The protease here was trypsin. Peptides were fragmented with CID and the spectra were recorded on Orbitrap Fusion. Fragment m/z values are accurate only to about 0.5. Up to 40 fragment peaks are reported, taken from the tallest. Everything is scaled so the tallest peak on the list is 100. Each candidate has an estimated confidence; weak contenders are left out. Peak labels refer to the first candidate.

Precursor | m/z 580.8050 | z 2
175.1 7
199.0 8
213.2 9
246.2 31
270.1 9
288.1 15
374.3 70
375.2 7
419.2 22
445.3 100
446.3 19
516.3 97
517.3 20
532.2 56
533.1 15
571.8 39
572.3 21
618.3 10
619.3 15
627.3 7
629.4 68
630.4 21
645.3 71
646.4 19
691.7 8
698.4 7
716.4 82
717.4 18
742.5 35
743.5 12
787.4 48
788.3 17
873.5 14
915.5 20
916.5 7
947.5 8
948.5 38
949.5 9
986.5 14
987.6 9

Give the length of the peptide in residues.
11 amino acid residues.

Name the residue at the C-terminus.
Residue: arginine (R).

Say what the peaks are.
{"y1": 175.1, "y2": 246.2, "y3": 374.3, "y4": 445.3, "y5": 516.3, "y6": 629.4, "y7": 742.5, "y8": 873.5, "b3": 288.1, "b4": 419.2, "b5": 532.2, "b6": 645.3, "b7": 716.4, "b8": 787.4, "b9": 915.5, "b10": 986.5, "b2-H2O": 199.0, "b3-H2O": 270.1, "b6-H2O": 627.3, "b7-H2O": 698.4, "p-H2O²⁺": 571.8, "y3 iso1": 375.2, "y4 iso1": 446.3, "y5 iso1": 517.3, "b5 iso1": 533.1, "y6 iso1": 630.4, "b6 iso1": 646.4, "b7 iso1": 717.4, "y7 iso1": 743.5, "b8 iso1": 788.3, "b9 iso1": 916.5, "b10 iso1": 987.6}

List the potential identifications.
DTAMLIAAQAR
Est. probability: 99%
Not ruled out: none close

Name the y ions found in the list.
y1, y2, y3, y4, y5, y6, y7 and y8.

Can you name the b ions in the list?
b3, b4, b5, b6, b7, b8, b9 and b10.